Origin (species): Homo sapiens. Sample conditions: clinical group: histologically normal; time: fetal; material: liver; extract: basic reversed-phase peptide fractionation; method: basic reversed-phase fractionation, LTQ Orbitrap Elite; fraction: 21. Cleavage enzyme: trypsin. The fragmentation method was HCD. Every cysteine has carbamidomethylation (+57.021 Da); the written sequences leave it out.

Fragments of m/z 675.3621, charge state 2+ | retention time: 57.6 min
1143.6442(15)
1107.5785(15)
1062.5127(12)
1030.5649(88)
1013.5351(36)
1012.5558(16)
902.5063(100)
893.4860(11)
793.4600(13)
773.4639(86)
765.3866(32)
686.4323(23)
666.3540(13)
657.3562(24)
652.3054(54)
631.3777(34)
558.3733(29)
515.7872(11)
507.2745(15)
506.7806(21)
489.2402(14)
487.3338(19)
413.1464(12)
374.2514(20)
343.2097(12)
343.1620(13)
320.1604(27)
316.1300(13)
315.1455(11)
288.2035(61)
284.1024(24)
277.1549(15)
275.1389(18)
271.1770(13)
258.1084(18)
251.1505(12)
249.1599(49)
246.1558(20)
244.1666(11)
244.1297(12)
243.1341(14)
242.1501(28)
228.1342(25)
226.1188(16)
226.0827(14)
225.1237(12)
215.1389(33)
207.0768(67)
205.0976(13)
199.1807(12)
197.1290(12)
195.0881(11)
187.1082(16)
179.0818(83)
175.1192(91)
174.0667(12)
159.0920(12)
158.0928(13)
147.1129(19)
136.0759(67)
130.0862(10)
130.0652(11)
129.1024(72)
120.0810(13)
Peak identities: 175.1192 y1 +R; 374.2514 y3 +AK; 487.3338 y4 +L; 558.3733 y5 +A; 686.4323 y6 +Q; 773.4639 y7 +S; 902.5063 y8 +E; 1030.5649 y9 +Q; 515.7872 y9(2+); 1143.6442 y10 +I; 207.0768 b1 +[Carbamyl]-Y; 320.1604 b2 +I; 158.0928 y1-NH3; 271.1770 y5-NH3(2+); 1012.5558 y9-H2O; 1013.5351 y9-NH3; 506.7806 y9-H2O(2+); 507.2745 y9-NH3(2+); 179.0818 a1; 666.3540 parent-H2O(2+); 242.1501 internal-IQ; 258.1084 internal-QE; 136.0759 imm(Y)
Sequence: [Carbamyl]-YIQESQALAKR - almost certain
Monoisotopic mass: 1348.7099 Da | Error: -0.2 ppm | Intensity explained: 52% | Order not fixed by the main ion series: A9-K10